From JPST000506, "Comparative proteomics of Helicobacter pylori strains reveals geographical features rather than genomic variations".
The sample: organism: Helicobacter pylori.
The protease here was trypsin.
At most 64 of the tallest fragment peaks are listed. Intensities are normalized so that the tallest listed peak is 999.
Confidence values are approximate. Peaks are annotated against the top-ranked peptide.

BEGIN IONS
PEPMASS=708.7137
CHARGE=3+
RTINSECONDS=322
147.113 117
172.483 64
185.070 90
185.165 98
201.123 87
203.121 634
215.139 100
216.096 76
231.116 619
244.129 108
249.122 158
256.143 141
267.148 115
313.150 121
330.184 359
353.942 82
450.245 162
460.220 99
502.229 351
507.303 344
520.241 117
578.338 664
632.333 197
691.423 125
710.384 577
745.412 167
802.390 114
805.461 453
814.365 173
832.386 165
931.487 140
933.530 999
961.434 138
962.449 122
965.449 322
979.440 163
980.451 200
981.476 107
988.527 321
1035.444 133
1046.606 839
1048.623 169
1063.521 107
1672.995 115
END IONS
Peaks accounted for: y1 +K = 147.113, y4 +GFR = 507.303, y5 +A = 578.338, y6 +I = 691.423, y7 +N = 805.461, y9 +GA = 933.530, y10 +L = 1046.606, b4 = 520.241, b7 +PTN = 832.386, b8 +F = 979.440, y14-H2O 2+ = 745.412, b4-H2O = 502.229, b7-H2O = 814.365, b8-H2O = 961.434, a2 = 249.122, int TN = 216.096, int KD = 244.129, int PTN = 313.150, int PTNF = 460.220, b8-H2O iso1 = 962.449, b8 iso1 = 980.451
Likeliest peptide: EFKDPTNFVLGANIAGFRK
Confidence in the match: 99%
Chemical formula: C98H150N26O27
Precursor mass error: +1.4 ppm
Share of listed intensity explained: 54%
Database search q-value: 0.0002
Organism: Helicobacter pylori